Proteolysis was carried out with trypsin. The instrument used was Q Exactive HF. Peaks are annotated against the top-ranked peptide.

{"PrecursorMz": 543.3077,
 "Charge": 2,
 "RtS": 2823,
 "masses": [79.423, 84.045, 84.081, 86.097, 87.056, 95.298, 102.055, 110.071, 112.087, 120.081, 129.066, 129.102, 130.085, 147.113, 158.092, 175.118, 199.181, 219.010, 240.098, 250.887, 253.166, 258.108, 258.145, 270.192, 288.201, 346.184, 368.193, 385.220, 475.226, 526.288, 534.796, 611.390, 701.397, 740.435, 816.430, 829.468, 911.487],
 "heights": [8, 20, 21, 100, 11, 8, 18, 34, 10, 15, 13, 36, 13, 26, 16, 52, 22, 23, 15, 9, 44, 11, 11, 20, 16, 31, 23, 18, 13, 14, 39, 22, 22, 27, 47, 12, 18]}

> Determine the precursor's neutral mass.
Evaluating 2 × (m/z − 1.00728) gives 1084.601 Da.

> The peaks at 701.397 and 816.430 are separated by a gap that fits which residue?
The gap amounts to 115.033; the matching residue is aspartate (D) at residue mass 115.027.

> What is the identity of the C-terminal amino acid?
The residue is arginine (R).

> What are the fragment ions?
175.118 (y1 +R) | 346.184 (y3 +GN) | 475.226 (y4 +E) | 701.397 (y6 +LI) | 816.430 (y7 +D) | 270.192 (b2 +LR) | 385.220 (b3 +D) | 611.390 (b5 +LI) | 740.435 (b6 +E) | 911.487 (b8 +GN) | 158.092 (y1-NH3) | 253.166 (b2-NH3) | 368.193 (b3-NH3) | 534.796 (precursor-NH3 2+) | 84.045 (imm. E-H2O) | 86.097 (imm. L/I) | 87.056 (imm. N) | 102.055 (imm. E) | 112.087 (imm. R-NH3)

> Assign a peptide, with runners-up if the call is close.
1. LRDLIEGNR, almost certain, 99%

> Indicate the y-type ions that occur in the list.
y1, y3, y4, y6 and y7.

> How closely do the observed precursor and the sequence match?
The deviation from the calculated m/z of 543.3067 is +1.8 ppm.

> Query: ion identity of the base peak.
The ion at m/z 86.097 is imm. L/I, corresponding to the immonium ion of leucine or isoleucine.